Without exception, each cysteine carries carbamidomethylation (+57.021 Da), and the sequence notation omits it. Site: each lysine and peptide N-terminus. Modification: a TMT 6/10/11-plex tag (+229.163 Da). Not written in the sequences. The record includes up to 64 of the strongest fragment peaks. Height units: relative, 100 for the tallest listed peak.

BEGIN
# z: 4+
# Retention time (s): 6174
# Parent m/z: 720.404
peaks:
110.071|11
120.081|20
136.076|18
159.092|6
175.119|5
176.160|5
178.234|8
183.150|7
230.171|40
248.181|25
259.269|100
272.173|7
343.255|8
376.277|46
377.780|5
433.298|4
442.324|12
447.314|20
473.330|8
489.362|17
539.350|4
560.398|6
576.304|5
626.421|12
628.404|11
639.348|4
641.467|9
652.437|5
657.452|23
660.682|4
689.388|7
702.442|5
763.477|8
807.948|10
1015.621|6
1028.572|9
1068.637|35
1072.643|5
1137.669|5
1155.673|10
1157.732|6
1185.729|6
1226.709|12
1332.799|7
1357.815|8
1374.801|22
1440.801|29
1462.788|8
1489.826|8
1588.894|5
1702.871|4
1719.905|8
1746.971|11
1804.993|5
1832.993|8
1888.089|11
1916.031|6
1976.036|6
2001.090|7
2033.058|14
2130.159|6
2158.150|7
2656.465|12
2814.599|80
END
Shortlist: {"RVAILGGGDSAVDWALM(+15.99)LEPIAK and a sodium ion in place of a proton (+21.982 Da), position not fixed by the fragments": "tentative, 40%"}
Ions assigned: y1 at 376.277, tag ion at 230.171, b9 at 1068.637, y4 at 657.452, y2 at 447.314, y18-CH4SO at 2033.058, b11 at 1226.709, y14-CH4SO at 1746.971, b10 at 1155.673, b16 at 1832.993, y11-CH4SO at 1489.826, b15 at 1719.905, b13 at 1462.788, b19-CH4SO at 2158.150, imm W at 159.092, b17-CH4SO at 1916.031, y17-CH4SO at 1976.036, y3 at 560.398, b10-H2O at 1137.669, y12-CH4SO at 1588.894, a16 at 1804.993, b4-NH3 at 652.437, b3-NH3 at 539.350, b15-NH3 at 1702.871

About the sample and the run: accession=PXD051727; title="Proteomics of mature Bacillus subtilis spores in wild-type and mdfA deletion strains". The specimen is from Bacillus subtilis PY79. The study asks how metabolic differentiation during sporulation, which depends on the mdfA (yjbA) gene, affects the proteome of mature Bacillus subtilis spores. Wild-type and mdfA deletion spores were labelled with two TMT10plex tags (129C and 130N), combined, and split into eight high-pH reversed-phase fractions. Experimental condition: strain: PY79; material: mature spores; extract: high pH reversed-phase peptide fraction; fraction: 6. Digestion of the proteins employed trypsin. These spectra were measured on Orbitrap Fusion.